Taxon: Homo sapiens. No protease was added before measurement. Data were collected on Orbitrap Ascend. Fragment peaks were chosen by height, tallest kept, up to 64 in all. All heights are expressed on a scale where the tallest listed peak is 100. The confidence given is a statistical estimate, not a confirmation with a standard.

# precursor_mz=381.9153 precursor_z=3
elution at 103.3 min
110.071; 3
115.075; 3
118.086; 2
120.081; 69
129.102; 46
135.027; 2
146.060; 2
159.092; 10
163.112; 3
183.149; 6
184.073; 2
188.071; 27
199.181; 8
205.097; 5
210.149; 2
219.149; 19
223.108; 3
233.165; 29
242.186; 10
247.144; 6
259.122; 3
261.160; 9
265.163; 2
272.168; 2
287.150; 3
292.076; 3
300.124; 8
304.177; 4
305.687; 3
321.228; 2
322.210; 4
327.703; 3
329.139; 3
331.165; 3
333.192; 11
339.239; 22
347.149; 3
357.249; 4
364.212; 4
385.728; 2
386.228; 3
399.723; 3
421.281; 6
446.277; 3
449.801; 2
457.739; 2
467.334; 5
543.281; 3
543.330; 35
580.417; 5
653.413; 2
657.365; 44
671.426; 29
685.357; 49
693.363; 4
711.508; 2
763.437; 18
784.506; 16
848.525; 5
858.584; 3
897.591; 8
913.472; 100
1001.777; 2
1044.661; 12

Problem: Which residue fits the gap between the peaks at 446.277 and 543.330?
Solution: A residue mass of 97.053, that of proline (P), matches the observed gap of 97.053.

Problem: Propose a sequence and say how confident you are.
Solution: VFLLKPLKW - very high, 99%

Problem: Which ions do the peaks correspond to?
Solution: 120.081 F immonium, 543.330 y4, 671.426 y5, 339.239 int LKP, 219.149 a2, 784.506 y6, 1044.661 y8, 333.192 y2, 159.092 W immonium, 897.591 y7, 247.144 b2, 205.097 y1, 467.334 int KPLK, 446.277 y3, 327.703 y5-NH3++, 272.168 y4++

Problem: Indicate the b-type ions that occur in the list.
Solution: b2.

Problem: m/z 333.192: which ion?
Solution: m/z: 333.192 | Ion: y2 | Description: the last 2 residues (KW), charge 1+

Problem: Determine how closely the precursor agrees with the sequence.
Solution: The calculated m/z equals 381.9145; accordingly, the error equals +2.2 ppm.